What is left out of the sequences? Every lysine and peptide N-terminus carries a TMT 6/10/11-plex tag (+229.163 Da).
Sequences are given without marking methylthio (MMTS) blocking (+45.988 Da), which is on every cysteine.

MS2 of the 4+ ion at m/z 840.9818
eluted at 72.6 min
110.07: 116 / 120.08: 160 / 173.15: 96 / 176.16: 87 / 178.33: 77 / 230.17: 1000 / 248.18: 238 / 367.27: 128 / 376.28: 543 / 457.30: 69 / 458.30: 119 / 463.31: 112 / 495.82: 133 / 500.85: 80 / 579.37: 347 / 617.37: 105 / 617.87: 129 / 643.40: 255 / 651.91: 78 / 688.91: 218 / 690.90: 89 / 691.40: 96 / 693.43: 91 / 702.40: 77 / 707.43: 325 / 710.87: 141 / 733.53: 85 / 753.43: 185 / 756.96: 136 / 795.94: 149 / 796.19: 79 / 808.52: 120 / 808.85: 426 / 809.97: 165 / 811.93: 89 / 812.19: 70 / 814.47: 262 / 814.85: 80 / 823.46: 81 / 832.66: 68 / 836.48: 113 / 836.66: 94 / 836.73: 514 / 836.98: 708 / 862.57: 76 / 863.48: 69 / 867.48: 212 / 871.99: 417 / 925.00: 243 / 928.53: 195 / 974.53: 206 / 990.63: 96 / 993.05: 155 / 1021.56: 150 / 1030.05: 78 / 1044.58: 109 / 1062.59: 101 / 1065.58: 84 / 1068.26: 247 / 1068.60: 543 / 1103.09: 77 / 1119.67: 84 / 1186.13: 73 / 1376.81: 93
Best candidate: INVKLEQQTDDLEGSLEQEKK
Probability correct: 0.99
Chemical formula: C135[13C]16H254N32[15N]4O48; Mass error: +0.6 ppm; Backbone bonds with an ion: 12 of 20; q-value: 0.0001; From protein: Myosin, heavy polypeptide 13, skeletal muscle (Myh13, B1AR69); Measured neutral mass: 3359.898 Da; Stretches of unproven order: I1-N2, V3-T9, S15-L16
Marked peaks: 376.28 y1 | 733.53 y2 | 367.27 y2^2 | 862.57 y3 | 990.63 y4 | 495.82 y4^2 | 1119.67 y5 | 1376.81 y8 | 688.91 y8^2 | 753.43 y9^2 | 809.97 y10^2 | 867.48 y11^2 | 925.00 y12^2 | 457.30 b2 | 756.96 b9^2 | 814.47 b10^2 | 871.99 b11^2 | 928.53 b12^2 | 993.05 b13^2 | 1021.56 b14^2 | 1186.13 b17^2 | 836.48 precursor-18^4 | 836.73 precursor-17^4 | 230.17 whole tag | 836.98 precursor-17^4 M+1

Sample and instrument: The biological material was derived from Mus musculus. Experimental condition: strain: C57BL/6J; material: quadriceps muscle; extract: TiO2 phosphopeptide enrichment (acetyl-lysine flow-through); sex: male; mixed groups: young, aged, aged + Corylin, pooled reference. Peptides were produced with trypsin as the protease. Instrument = Orbitrap Fusion Lumos.